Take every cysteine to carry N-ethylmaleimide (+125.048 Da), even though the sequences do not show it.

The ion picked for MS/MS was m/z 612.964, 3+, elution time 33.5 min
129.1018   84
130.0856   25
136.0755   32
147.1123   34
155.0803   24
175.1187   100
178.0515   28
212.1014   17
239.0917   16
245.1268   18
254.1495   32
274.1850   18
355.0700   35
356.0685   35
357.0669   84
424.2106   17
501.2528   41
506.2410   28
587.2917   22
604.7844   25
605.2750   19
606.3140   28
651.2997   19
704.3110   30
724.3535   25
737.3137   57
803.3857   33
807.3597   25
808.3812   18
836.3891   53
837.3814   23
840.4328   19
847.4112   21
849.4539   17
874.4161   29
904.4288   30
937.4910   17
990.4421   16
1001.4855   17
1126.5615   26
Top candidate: AGVGEHADVPGPVM(+15.99)VEEK
Chance of being right: 90%
PTMs: oxidation on M14
Calculated mass: 1835.8724 Da
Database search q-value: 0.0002
Protein match: Titin (Ttn, A0A8I5ZUN3)
Neutral mass: 1835.870 Da
Peak assignments:
129.1018   84 [y(1)-H2O]
130.0856   25 [y(1)-NH3]
136.0755   32 [?]
147.1123   34 [y(1)]
155.0803   24 [?]
175.1187   100 [?]
178.0515   28 [?]
212.1014   17 [?]
239.0917   16 [?]
245.1268   18 [?]
254.1495   32 [int. VPG]
274.1850   18 [?]
355.0700   35 [?]
356.0685   35 [?]
357.0669   84 [?]
424.2106   17 [y(7)^2]
501.2528   41 [y(9)^2]
506.2410   28 [?]
587.2917   22 [?]
604.7844   25 [?]
605.2750   19 [?]
606.3140   28 [?]
651.2997   19 [y(5)]
704.3110   30 [?]
724.3535   25 [?]
737.3137   57 [b(8)]
803.3857   33 [?]
807.3597   25 [?]
808.3812   18 [a(9)]
836.3891   53 [b(9)]
837.3814   23 [?]
840.4328   19 [y(8)-CH4SO]
847.4112   21 [y(7)]
849.4539   17 [?]
874.4161   29 [y(17)-H2O^2]
904.4288   30 [y(8)]
937.4910   17 [y(9)-CH4SO]
990.4421   16 [b(11)]
1001.4855   17 [y(9)]
1126.5615   26 [?]

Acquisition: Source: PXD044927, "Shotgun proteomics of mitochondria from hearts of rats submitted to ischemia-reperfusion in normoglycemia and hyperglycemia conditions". The sample was obtained from Rattus norvegicus. The sample: material: cardiac mitochondria; treatment: ex vivo ischemia-reperfusion; medium: hyperglycemic Krebs-Henseleit buffer. The peptides result from digestion with trypsin. Acquired on Q Exactive HF.